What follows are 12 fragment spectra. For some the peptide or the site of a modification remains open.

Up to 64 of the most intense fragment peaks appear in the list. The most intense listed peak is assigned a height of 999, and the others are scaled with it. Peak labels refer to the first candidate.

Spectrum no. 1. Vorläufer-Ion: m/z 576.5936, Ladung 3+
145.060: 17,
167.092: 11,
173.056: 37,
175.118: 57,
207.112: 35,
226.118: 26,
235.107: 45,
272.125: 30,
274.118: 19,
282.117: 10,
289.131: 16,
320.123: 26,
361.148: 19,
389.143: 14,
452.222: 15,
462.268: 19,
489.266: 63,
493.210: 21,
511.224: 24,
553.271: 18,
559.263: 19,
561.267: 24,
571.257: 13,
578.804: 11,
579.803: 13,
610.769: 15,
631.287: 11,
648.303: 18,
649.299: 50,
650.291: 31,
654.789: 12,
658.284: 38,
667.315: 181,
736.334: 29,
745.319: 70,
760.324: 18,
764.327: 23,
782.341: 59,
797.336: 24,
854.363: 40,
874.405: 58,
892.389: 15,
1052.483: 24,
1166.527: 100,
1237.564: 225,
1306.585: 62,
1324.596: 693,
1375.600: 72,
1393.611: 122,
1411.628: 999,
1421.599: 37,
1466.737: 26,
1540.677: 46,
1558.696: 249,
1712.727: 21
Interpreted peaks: 489.266 is y5, 649.299 is y6 +C[Carbamidomethyl], 874.405 is y8 +PQ, 282.117 is b2 +[Carbamidomethyl]-HS, 511.224 is b4 +QT, 854.363 is b7 +IDD, 631.287 is y6-H2O, 760.324 is y7-NH3, 493.210 is b4-H2O, 167.092 is a1
Match: [Carbamidomethyl]-HSQTIDDPQC[Carbamidomethyl]PSGTK
Estimated probability: 30%
Alternatives: H[Carbamidomethyl]SQTIDDPQC[Carbamidomethyl]PSGTK [10%]; something unlisted [60%]
Same sequence; the site is what is uncertain.

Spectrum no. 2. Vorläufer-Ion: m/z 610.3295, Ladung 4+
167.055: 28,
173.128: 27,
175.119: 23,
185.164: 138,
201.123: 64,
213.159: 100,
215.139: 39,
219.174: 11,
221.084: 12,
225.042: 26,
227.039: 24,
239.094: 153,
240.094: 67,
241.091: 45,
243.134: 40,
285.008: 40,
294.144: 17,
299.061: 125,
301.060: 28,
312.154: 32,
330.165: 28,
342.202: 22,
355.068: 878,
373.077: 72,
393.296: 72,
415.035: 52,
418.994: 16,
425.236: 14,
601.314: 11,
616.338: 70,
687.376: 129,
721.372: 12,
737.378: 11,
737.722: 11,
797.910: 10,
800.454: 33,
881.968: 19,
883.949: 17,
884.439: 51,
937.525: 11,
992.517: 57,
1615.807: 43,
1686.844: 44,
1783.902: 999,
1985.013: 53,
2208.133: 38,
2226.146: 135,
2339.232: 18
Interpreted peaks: 175.119 is y1 +R, 616.338 is y6, 687.376 is y7 +A, 800.454 is y8 +L, 937.525 is y9 +H, 1615.807 is y15, 1686.844 is y16 +A, 1783.902 is y17 +P, 992.517 is y19 2+ +SI, 2226.146 is y21 +EL, 2339.232 is y22 +L, 213.159 is b2 +VL, 342.202 is b3 +E, 883.949 is y17-NH3 2+, 2208.133 is y21-H2O, 185.164 is a2, 173.128 is LS-CO internal, 201.123 is LS internal, 215.139 is LE-CO internal, 243.134 is LE internal, 312.154 is ELS-H2O internal, 330.165 is ELS internal
Match: VLELSIPASAEQIQHLAGAIAER with a sodium ion in place of a proton (+21.982 Da) (unlocalised)
Estimated probability: 90%

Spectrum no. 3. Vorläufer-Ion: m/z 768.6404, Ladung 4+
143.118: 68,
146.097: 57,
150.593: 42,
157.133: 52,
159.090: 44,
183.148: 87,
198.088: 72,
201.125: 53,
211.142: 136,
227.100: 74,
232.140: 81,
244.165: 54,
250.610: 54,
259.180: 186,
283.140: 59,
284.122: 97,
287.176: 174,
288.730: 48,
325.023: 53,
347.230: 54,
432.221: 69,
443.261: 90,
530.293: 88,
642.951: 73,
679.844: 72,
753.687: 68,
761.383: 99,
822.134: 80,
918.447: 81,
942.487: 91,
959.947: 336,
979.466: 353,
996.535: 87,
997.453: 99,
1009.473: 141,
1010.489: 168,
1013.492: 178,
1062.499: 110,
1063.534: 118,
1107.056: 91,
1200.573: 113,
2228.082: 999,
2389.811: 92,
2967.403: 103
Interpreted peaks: 232.140 is y2 +GR, 1062.499 is y9, 959.947 is y16 2+, 1009.473 is y17 2+ +V, 2228.082 is y19 +PI, 287.176 is b2 +[Delta:H(2)C(2)]-IF, 443.261 is b4 +VG, 530.293 is b5 +S, 259.180 is a2, 183.148 is PI-CO internal, 211.142 is PI internal
Match: [Delta:H(2)C(2)]-IFVGSSQVPIVFENTDLHSYVVMNHGR
Estimated probability: 40%
Alternatives: something unlisted [60%]

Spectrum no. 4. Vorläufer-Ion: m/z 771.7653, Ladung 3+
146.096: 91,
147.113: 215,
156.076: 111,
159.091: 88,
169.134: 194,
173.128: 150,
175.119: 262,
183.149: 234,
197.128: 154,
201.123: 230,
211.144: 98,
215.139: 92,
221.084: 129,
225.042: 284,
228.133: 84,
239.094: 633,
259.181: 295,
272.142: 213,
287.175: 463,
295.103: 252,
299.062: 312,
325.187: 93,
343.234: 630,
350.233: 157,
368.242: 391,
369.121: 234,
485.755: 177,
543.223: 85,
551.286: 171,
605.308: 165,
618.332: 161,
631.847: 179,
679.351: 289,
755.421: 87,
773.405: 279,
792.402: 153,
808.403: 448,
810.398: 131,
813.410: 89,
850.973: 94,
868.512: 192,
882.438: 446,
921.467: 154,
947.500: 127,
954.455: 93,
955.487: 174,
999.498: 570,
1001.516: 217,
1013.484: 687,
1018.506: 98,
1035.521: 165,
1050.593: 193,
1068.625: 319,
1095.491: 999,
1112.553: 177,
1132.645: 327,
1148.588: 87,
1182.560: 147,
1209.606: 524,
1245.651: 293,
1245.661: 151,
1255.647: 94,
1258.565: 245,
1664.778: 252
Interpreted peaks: 175.119 is y1 +R, 551.286 is y5, 679.351 is y6 +Q, 808.403 is y7 +E, 921.467 is y8 +L, 1035.521 is y9 +N, 1148.588 is y10 +L, 1245.661 is y11 +P, 755.421 is b7, 868.512 is b8 +L, 1068.625 is b10 +LS, 1018.506 is y9-NH3
Match: IIAK[Methyl]GEELLSPLNLEQAAYAR
Estimated probability: 55%
Alternatives: IIAKGE[Methyl]ELLSPLNLEQAAYAR [15%]; IIAKGEE[Methyl]LLSPLNLEQAAYAR [15%]; something unlisted [15%]
Same sequence; the site is what is uncertain.

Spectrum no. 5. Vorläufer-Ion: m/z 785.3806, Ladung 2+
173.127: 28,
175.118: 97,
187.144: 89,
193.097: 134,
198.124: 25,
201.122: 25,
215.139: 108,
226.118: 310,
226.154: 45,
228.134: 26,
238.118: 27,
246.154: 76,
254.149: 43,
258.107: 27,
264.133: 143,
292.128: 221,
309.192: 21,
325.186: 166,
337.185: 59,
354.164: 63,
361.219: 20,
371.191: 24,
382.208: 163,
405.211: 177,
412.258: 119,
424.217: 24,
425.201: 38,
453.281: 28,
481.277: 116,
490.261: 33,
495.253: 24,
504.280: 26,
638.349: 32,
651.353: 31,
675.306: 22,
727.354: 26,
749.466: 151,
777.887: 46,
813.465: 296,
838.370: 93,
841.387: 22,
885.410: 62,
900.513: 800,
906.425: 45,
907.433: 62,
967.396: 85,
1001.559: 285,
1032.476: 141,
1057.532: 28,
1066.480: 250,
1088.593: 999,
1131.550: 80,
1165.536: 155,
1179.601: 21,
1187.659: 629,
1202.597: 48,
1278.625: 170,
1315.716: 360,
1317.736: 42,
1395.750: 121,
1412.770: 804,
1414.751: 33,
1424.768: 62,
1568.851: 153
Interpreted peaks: 175.118 is y1 +R, 246.154 is y2 +A, 675.306 is y6, 838.370 is y7 +Y, 967.396 is y8 +E, 1066.480 is y9 +V, 1165.536 is y10 +V, 1278.625 is y11 +L, 292.128 is b2 +[Carbamidomethyl]-YA, 405.211 is b3 +L, 504.280 is b4 +V, 193.097 is a1, 264.133 is a2
Match: [Carbamidomethyl]-YALVVEYANEDAR
Estimated probability: 70%
Alternatives: something unlisted [30%]

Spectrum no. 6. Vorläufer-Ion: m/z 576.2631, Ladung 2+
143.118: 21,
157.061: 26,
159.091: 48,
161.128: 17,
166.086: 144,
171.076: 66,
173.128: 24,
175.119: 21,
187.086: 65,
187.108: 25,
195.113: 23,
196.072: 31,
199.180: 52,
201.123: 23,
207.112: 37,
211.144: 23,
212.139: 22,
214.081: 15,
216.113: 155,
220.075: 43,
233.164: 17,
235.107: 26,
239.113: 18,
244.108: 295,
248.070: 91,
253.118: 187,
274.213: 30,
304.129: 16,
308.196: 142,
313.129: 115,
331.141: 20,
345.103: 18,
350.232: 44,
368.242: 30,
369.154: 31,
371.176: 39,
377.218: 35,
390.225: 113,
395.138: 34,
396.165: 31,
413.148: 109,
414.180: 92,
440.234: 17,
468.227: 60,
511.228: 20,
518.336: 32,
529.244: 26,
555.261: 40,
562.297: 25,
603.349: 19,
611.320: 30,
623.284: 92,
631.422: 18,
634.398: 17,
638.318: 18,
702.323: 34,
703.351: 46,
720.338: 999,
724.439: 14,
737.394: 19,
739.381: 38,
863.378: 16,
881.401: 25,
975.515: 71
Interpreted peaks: 166.086 is y1 +F, 253.118 is y2 +S, 413.148 is y3 +C[Carbamidomethyl], 623.284 is y5 +PI, 720.338 is y6 +P, 244.108 is b2 +GW, 331.141 is b3 +S, 529.244 is b5 +TP, 739.381 is b7 +PI, 235.107 is y2-H2O, 395.138 is y3-H2O, 702.323 is y6-H2O, 313.129 is b3-H2O, 414.180 is b4-H2O, 511.228 is b5-H2O, 881.401 is b8-H2O, 216.113 is a2, 195.113 is PP internal, 211.144 is PI internal, 220.075 is C[Carbamidomethyl]S-CO internal, 248.070 is C[Carbamidomethyl]S internal, 308.196 is PPI internal, 371.176 is PIC[Carbamidomethyl] internal, 468.227 is PPIC[Carbamidomethyl] internal, 555.261 is PPIC[Carbamidomethyl]S internal, 159.091 is Imm-W
Match: GWSTPPIC[Carbamidomethyl]SF
Estimated probability: 99%

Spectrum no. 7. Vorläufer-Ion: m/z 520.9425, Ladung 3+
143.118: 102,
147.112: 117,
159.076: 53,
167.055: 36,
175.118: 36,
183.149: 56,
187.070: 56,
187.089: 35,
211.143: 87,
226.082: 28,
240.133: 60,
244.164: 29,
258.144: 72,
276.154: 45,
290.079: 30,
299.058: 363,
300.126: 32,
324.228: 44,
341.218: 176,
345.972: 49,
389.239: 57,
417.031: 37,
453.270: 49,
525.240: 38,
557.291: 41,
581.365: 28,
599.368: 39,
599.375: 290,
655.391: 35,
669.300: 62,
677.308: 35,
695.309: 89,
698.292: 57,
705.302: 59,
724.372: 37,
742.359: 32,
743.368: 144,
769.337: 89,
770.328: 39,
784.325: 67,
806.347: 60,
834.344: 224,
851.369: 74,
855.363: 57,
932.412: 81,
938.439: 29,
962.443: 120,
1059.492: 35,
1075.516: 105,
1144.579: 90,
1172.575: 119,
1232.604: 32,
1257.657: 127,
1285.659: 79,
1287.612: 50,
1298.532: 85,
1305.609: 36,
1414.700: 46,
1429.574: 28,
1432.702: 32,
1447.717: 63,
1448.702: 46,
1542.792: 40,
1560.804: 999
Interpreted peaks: none
Match: unassigned

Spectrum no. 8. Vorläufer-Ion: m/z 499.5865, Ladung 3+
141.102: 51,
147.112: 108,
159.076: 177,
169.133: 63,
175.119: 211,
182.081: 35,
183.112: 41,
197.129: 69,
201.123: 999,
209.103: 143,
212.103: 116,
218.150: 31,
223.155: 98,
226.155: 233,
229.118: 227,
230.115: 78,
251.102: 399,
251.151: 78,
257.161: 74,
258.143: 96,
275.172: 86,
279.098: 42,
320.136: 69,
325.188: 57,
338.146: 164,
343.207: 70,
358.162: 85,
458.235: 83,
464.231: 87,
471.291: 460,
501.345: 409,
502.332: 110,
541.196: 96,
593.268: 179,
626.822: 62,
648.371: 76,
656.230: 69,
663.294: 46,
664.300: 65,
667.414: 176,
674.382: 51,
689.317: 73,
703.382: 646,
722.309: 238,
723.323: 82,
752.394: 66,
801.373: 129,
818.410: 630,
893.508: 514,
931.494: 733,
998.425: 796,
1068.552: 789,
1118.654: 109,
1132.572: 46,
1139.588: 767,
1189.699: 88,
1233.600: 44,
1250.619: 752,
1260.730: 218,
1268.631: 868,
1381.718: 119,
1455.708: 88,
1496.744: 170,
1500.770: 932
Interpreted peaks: 175.119 is y1 +R, 703.382 is y6, 818.410 is y7 +D, 931.494 is y8 +I, 1068.552 is y9 +H, 1139.588 is y10 +A, 1268.631 is y11 +E, 1381.718 is y12 +L, 229.118 is b2 +DL, 358.162 is b3 +E, 1250.619 is y11-H2O, 201.123 is a2, 1496.744 is precursor, 159.076 is SA internal, 209.103 is AH internal, 223.155 is HI-CO internal, 251.151 is HI internal, 257.161 is NK[Methyl] internal, 320.136 is EAH-H2O internal, 338.146 is EAH internal
Match: DLEAHIDSANK[Methyl]NR
Estimated probability: 85%
Alternatives: something unlisted [15%]

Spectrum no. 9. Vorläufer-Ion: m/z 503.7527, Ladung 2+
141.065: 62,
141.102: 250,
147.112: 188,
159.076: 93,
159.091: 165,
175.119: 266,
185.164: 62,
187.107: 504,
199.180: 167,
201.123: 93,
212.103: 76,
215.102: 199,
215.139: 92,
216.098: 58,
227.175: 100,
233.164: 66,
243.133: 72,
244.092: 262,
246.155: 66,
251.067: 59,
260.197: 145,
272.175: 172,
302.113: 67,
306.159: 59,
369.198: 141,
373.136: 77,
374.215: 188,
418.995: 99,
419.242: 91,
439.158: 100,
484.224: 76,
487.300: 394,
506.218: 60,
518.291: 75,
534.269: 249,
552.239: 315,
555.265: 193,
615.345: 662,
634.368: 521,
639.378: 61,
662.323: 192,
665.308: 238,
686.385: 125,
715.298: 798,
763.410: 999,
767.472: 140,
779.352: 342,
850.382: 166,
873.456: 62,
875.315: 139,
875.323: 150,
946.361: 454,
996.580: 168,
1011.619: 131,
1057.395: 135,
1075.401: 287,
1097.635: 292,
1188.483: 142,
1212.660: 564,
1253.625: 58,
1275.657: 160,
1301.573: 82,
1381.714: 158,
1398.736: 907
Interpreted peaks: 175.119 is y1 +R, 246.155 is y2 +A, 374.215 is y3 +Q, 487.300 is y4 +L, 634.368 is y5 +F, 763.410 is y6 +E, 244.092 is b2 +N[Deamidated]Q, 373.136 is b3 +E, 873.456 is y7-H2O, 216.098 is a2
Match: N[Deamidated]QEFLQAR
Estimated probability: 85%
Alternatives: NQ[Deamidated]EFLQAR [15%]
Same sequence; the site is what is uncertain.

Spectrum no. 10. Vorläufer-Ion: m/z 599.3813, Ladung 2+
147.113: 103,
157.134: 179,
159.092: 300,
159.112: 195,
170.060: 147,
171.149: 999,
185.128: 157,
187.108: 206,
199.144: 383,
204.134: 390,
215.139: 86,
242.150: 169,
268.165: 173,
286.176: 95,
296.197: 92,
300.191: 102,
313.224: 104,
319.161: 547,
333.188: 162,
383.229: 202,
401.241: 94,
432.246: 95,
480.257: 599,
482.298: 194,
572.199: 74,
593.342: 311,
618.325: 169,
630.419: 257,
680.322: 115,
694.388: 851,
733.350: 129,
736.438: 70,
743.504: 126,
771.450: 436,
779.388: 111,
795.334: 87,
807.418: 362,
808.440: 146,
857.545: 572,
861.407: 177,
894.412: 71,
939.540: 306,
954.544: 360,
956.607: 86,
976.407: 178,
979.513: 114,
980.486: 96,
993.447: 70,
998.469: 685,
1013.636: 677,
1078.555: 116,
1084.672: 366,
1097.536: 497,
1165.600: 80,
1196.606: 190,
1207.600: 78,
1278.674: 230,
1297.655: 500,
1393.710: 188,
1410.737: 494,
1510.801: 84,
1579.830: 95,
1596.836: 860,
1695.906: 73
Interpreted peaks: 147.113 is y1 +K, 630.419 is y5, 743.504 is y6 +I, 857.545 is y7 +N, 956.607 is y8 +V, 1013.636 is y9 +G, 1084.672 is y10 +A, 185.128 is b2 +IA, 242.150 is b3 +G, 157.134 is a2
Match: IAGVNIK[Formyl]TLLK
Estimated probability: 85%
Alternatives: something unlisted [15%]

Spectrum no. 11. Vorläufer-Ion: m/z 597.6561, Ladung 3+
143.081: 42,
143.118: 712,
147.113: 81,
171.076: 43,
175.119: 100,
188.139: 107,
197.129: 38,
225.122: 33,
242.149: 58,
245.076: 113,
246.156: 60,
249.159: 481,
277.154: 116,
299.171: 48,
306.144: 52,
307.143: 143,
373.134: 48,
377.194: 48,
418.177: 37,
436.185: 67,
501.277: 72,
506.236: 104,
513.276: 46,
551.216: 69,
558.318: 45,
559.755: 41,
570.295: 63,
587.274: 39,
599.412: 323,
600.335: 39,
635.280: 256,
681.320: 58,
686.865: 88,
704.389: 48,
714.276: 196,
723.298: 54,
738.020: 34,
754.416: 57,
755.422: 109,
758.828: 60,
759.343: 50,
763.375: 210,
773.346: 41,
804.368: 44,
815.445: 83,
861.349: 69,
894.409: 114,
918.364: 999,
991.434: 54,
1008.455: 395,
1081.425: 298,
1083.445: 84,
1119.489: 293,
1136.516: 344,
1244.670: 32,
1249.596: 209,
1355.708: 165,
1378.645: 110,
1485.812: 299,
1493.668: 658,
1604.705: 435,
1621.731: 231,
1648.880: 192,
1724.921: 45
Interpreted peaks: 147.113 is y1 +K, 815.445 is y7, 558.318 is y10 2+ +TGK[Methyl], 1244.670 is y11 +E, 686.865 is y12 2+ +Q, 1485.812 is y13 +L, 1648.880 is y14 +Y, 143.081 is b2 +AA, 306.144 is b3 +Y, 1355.708 is y12-NH3
Match: AAYLQETGK[Methyl]PLDETLK
Estimated probability: 35%
Alternatives: something unlisted [65%]

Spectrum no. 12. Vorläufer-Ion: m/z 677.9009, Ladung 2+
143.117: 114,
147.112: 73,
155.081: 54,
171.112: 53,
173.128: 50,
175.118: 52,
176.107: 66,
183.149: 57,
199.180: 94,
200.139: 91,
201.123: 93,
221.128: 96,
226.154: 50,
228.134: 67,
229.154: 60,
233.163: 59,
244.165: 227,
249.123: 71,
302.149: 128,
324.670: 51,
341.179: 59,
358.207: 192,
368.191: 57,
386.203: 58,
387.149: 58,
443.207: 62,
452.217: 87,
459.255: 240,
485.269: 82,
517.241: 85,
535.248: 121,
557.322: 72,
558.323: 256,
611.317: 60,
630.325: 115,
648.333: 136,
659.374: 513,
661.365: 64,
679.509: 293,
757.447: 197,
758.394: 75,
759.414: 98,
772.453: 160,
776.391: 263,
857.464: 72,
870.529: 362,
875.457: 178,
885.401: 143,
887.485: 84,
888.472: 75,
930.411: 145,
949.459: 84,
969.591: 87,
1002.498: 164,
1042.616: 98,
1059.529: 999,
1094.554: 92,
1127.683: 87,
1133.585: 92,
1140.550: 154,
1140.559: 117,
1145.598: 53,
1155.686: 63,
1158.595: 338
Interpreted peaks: 229.154 is y2 +PL, 557.322 is y5 +EGK[Methyl], 757.447 is y7 +SL, 870.529 is y8 +I, 969.591 is y9 +V, 1127.683 is y11 +SA, 171.112 is b2 +LG, 228.134 is b3 +G, 386.203 is b5 +SA, 485.269 is b6 +V, 368.191 is b5-H2O, 143.117 is a2, 200.139 is a3, 358.207 is a5
Match: LGGSAVISLEGK[Methyl]PL
Estimated probability: 70%
Alternatives: LGGSAVISLE[Methyl]GKPL [15%]
Same sequence; the site is what is uncertain.

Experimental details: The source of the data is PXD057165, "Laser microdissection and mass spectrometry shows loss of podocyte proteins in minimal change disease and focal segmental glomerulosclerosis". Sample source (organism): Homo sapiens. Proteolysis was carried out with trypsin. Instrument used: Q Exactive.